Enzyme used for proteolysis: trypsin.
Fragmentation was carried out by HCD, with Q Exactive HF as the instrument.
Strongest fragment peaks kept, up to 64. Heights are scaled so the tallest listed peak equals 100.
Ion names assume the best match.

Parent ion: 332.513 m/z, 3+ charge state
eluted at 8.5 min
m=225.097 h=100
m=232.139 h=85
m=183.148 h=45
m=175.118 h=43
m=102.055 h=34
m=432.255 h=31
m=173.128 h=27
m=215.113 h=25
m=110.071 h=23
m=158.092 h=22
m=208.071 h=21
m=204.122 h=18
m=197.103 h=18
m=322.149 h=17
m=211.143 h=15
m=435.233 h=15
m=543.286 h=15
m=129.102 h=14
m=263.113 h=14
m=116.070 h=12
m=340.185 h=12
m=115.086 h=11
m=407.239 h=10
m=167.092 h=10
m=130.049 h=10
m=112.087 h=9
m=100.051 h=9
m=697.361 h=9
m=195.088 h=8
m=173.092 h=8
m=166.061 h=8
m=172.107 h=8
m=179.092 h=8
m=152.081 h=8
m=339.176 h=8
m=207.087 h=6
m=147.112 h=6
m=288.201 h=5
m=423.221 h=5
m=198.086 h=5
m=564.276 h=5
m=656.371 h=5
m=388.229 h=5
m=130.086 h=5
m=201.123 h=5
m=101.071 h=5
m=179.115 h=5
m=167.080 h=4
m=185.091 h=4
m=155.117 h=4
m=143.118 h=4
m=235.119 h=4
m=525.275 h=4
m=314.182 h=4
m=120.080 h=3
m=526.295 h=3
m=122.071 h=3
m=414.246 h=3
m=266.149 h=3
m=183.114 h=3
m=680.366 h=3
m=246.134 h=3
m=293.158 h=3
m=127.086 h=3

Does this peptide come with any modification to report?
Modifications to report: none.

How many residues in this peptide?
Residue count: 9.

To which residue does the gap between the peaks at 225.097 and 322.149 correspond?
The spacing comes out at 97.052. That corresponds to proline (P), residue mass 97.053.

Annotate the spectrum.
* 175.118 = y1 +R
* 232.139 = y2 +G
* 432.255 = y4 +TV
* 225.097 = b2 +SH
* 322.149 = b3 +P
* 435.233 = b4 +I
* 564.276 = b5 +E
* 158.092 = y1-NH3
* 215.113 = y2-NH3
* 314.182 = y3-NH3
* 414.246 = y4-H2O
* 543.286 = y5-H2O
* 656.371 = y6-H2O
* 207.087 = b2-H2O
* 197.103 = a2
* 407.239 = a4
* 173.128 = TV-CO internal
* 183.114 = TV-H2O internal
* 183.148 = PI-CO internal
* 201.123 = TV internal
* 211.143 = PI internal
* 235.119 = HP internal
* 340.185 = PIE internal
* 102.055 = imm. E
* 110.071 = imm. H
* 112.087 = imm. R-NH3

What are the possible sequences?
SHPIETVGR - very strong, 99%

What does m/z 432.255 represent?
Identity of m/z 432.255: y4 - the last 4 residues (TVGR), charge 1+.

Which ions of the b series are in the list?
b2, b3, b4 and b5.

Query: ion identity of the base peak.
m/z: 225.097 | Ion: b2 | Description: the first 2 residues (SH), charge 1+